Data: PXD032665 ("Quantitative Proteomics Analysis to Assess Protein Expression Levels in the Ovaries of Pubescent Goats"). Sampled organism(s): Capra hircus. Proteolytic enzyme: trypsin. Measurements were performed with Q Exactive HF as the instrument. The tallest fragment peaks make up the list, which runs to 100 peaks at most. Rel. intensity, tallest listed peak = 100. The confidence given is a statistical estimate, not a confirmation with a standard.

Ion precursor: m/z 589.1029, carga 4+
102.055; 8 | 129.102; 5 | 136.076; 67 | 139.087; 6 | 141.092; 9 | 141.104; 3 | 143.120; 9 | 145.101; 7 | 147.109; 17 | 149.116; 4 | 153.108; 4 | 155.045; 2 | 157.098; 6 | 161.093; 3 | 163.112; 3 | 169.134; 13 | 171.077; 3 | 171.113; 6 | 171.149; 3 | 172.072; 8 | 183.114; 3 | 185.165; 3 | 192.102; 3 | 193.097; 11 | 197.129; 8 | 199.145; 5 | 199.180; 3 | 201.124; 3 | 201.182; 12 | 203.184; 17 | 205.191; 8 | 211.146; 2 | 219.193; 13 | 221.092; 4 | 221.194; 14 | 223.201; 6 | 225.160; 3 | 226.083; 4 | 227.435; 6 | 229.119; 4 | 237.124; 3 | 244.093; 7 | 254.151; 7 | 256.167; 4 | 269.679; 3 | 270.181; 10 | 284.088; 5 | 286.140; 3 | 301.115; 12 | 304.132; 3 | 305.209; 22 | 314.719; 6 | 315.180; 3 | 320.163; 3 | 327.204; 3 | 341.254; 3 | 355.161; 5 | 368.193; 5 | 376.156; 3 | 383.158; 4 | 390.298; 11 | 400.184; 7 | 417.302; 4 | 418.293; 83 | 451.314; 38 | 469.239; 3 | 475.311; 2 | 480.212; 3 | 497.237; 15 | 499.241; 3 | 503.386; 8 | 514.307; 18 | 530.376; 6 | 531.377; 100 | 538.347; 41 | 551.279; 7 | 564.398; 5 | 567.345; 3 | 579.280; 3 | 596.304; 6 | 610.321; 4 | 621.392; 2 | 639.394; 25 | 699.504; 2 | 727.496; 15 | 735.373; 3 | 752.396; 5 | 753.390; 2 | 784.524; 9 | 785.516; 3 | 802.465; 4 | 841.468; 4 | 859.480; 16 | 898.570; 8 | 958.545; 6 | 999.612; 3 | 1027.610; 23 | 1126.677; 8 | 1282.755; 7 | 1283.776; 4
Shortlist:
1. (+304.21)-ILPVGNEVVGIVGYTSK(+304.21): 99%
Chemical formula: C94[13C]14H181N25[15N]2O30 | Intensity explained: 67% | Bond coverage: 14 of 16 | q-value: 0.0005
Peak labels:
531.38  b2+
418.29  b1+
136.08  imm(Y)
538.35  y2+
451.31  y1+
639.39  y3+
1027.61  b7+
305.21  intact tag
859.48  y5+
727.50  b4+
169.13  int PV-CO
301.12  int GNE
390.30  a1+
193.10  int GY-CO
270.18  int VGI
784.52  b5+
503.39  a2+
102.06  imm(E)
172.07  int GN
1126.68  b8+
197.13  int PV
898.57  b6+
254.15  int PVG
244.09  int NE
1282.76  b10+
958.55  y6+
157.10  int VG
171.11  int GI
596.30  int PVGNEV
368.19  int PVGN
199.15  int VV
129.10  int VG-CO
802.47  y4+
229.12  int EV
226.08  int NE-H2O
841.47  y5-H2O+
221.09  int GY
999.61  a7+
269.68  y2++
171.15  int VV-CO
201.12  int EV-CO
621.39  y3-H2O+
699.50  a4+